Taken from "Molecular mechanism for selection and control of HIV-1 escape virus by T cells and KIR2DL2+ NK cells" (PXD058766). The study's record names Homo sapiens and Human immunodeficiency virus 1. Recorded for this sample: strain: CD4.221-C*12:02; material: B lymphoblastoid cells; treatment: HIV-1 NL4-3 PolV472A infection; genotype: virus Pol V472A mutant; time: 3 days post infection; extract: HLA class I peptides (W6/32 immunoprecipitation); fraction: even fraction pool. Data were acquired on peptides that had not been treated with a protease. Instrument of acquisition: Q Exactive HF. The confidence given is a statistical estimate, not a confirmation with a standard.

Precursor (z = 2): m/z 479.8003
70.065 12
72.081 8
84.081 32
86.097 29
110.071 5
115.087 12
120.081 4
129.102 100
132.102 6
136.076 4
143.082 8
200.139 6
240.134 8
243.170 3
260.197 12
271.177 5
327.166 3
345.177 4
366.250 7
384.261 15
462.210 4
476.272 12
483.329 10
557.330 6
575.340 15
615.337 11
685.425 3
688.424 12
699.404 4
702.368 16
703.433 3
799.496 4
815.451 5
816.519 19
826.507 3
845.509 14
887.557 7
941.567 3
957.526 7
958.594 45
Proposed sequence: AAKLVSEKL
Match confidence: confident
Competing matches: n/a
Modified residues: none
Formula: C43H79N11O13
Theoretical neutral mass: 957.5859 Da
Error: +0.2 ppm
Backbone bonds with an ion: 7 of 8
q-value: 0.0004
From protein: Myc proto-oncogene protein (MYC, P01106)
Measured neutral mass: 957.586 Da
Order not fixed by the main ion series: S6-E7
Assigned peaks:
70.065 12 ?
72.081 8 immonium V
84.081 32 immonium K-NH3
86.097 29 immonium L/I
110.071 5 ?
115.087 12 a2+
120.081 4 ?
129.102 100 ?
132.102 6 y1+
136.076 4 ?
143.082 8 b2+
200.139 6 ?
240.134 8 ?
243.170 3 y2-NH3+
260.197 12 y2+
271.177 5 b3+
327.166 3 internal SEK-H2O
345.177 4 internal SEK
366.250 7 b4-H2O+
384.261 15 b4+
462.210 4 ?
476.272 12 y4+
483.329 10 b5+
557.330 6 y5-H2O+
575.340 15 y5+
615.337 11 ?
685.425 3 ?
688.424 12 y6+
699.404 4 b7+
702.368 16 ?
703.433 3 ?
799.496 4 y7-NH3+
815.451 5 ?
816.519 19 y7+
826.507 3 ?
845.509 14 ?
887.557 7 y8+
941.567 3 ?
957.526 7 ?
958.594 45 precursor+